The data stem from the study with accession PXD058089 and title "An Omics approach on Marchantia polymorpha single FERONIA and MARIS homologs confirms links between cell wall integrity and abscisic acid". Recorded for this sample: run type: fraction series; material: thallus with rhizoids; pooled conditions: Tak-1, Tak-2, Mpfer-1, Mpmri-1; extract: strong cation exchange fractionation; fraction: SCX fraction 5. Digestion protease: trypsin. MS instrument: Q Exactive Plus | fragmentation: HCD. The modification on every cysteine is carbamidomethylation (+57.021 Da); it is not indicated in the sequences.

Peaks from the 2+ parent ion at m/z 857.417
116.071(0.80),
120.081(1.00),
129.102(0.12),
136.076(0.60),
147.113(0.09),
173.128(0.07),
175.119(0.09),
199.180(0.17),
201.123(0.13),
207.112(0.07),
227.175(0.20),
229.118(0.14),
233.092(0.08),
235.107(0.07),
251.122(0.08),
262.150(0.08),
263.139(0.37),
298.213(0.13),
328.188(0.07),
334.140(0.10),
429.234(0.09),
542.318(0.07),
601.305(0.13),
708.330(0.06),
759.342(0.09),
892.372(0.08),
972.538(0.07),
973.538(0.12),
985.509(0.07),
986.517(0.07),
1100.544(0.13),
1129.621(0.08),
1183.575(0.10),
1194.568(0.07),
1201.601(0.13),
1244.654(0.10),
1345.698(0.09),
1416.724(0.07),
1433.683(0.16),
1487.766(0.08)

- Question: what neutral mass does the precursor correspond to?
  1712.819 Da [(m/z − 1.00728) × 2].

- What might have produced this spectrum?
  #1 LDVTLKDAEDTYSFP: 0.99

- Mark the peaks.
  116.071 (y1+), 120.081 (F immonium), 136.076 (Y immonium), 201.123 (a2+), 207.112 (internal-SF-CO), 229.118 (b2+), 235.107 (internal-SF), 263.139 (y2+), 328.188 (b3+), 429.234 (b4+), 542.318 (b5+), 601.305 (b11++), 985.509 (b9+), 986.517 (b9+ 13C), 1100.544 (b10+), 1183.575 (b11-H2O+), 1201.601 (b11+), 1433.683 (b13-H2O+)

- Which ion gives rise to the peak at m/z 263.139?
  At m/z 263.139 the ion is y2+, which denotes the last 2 residues (FP), charge 1+.

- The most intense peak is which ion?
  Peak at m/z 120.081, assigned F immonium: the immonium ion of phenylalanine.

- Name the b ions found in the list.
  b2, b3, b4, b5, b9, b10 and b11.